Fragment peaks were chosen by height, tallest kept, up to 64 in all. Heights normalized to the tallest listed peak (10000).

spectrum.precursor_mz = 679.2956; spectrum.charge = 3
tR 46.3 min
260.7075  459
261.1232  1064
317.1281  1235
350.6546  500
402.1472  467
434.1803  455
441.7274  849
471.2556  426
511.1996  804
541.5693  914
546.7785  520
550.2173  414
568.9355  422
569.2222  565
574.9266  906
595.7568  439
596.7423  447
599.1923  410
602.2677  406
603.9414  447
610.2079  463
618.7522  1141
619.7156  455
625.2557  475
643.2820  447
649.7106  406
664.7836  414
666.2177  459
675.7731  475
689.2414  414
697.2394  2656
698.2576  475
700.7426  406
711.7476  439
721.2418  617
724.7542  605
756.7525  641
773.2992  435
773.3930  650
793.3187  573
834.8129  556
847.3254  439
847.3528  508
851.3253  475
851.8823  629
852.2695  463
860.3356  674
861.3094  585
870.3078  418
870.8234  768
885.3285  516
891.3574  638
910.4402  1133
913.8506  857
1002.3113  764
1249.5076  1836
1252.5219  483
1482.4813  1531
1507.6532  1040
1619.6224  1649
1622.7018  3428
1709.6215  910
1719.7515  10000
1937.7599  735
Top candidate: C[Carbamidomethyl]GVPPYLSNTHLSDC[Carbamidomethyl]C[Carbamidomethyl]R (90%)
PTMs: carbamidomethylation on C1, carbamidomethylation on C15 and carbamidomethylation on C16
Precursor mass error: -3.0 ppm
Intensity explained: 38%
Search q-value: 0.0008
Neutral mass: 2034.865 Da
Order not shown by the fragments: C1-V3, P5-L7, S8-L12, D14-R17
Peak identities:
610.2079  y4
697.2394  y5 +S
1249.5076  y10
625.2557  y10²⁺
1622.7018  y13 +PYL
1719.7515  y14 +P
317.1281  b3 +C[Carbamidomethyl]GV
1507.6532  y12-H2O

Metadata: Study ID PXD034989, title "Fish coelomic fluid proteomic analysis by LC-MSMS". The protein sample was treated with trypsin for digestion. Run on timsTOF Pro.